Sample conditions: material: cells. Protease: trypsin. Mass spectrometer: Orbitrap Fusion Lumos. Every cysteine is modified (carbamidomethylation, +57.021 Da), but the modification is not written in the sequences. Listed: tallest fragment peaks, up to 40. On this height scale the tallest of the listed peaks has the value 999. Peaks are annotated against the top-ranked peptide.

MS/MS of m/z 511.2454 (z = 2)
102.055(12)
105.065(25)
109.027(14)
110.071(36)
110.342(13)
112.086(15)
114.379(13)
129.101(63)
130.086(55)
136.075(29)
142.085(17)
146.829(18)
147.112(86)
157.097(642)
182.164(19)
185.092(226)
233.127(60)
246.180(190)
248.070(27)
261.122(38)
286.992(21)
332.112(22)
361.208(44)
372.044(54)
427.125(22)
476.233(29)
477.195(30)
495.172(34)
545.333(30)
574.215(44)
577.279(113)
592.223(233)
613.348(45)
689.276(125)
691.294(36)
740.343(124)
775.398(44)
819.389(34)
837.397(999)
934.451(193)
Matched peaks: 147.112 y1 +K, 246.180 y2 +V, 361.208 y3 +D, 476.233 y4 +D, 577.279 y5 +T, 740.343 y6 +Y, 837.397 y7 +P, 934.451 y8 +P, 185.092 b2 +SP, 129.101 y1-H2O, 130.086 y1-NH3, 819.389 y7-H2O, 157.097 a2, 233.127 int(PY-CO), 261.122 int(PY), 477.195 int(PYTD), 495.172 int(YTDD), 592.223 int(PYTDD), 689.276 int(PPYTDD), 691.294 int(PYTDDV), 136.075 Imm-Y
Putative IDs: {"SPPYTDDVK": "very high"}
Formula: C45H68N10O17
Mass error: -0.1 ppm
Explained intensity: 87%
Observed mass: 1020.476 Da
Order not fixed by the main ion series: none